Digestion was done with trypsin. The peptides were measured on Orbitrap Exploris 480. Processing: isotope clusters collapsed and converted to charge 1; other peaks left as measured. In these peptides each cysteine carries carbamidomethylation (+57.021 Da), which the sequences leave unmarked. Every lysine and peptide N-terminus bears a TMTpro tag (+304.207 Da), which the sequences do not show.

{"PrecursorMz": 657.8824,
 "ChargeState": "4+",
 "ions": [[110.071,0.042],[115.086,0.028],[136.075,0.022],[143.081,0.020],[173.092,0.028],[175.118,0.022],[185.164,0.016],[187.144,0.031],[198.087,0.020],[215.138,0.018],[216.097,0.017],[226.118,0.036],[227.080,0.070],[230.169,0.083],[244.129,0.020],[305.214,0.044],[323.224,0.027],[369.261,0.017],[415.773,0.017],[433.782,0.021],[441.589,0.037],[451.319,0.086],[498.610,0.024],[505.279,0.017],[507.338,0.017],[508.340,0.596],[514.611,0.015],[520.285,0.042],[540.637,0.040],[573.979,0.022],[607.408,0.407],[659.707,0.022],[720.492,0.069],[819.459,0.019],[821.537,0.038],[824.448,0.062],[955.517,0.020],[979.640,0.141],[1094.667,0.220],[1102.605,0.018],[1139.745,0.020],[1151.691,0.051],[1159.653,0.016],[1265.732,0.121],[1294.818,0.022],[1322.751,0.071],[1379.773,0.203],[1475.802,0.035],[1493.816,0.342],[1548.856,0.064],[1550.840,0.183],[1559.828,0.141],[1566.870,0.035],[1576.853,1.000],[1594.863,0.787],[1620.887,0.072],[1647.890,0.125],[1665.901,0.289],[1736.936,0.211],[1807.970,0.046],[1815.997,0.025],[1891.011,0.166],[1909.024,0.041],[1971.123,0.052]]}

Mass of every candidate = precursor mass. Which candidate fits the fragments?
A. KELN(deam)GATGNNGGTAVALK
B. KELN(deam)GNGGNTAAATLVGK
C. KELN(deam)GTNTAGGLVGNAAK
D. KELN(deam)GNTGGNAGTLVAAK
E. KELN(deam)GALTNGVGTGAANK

B (KELN(deam)GNGGNTAAATLVGK).

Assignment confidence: 98%
Explained peaks: internal-AA-CO (115.086), internal-AA (143.081), internal-TA (173.092), internal-TL-CO (187.144), internal-NT-H2O (198.087), internal-TL (215.138), internal-NT (216.097), internal-TAA-H2O (226.118), internal-TAA (244.129), cleaved tag (305.214), b1(2+) (369.261), b2(2+) (433.782), y1 (451.319), y2 (508.340), y3 (607.408), y4 (720.492), y5 (821.537), b11-H2O(2+) (824.448), b3 (979.640), b4 (1094.667), b5 (1151.691), b6 (1265.732), b7 (1322.751), b8 (1379.773), b9-H2O (1475.802), b9 (1493.816), a10 (1566.870), b10-H2O (1576.853), b10 (1594.863), b11-H2O (1647.890), b11 (1665.901), b12 (1736.936), b13 (1807.970), b14-H2O (1891.011), b14 (1909.024)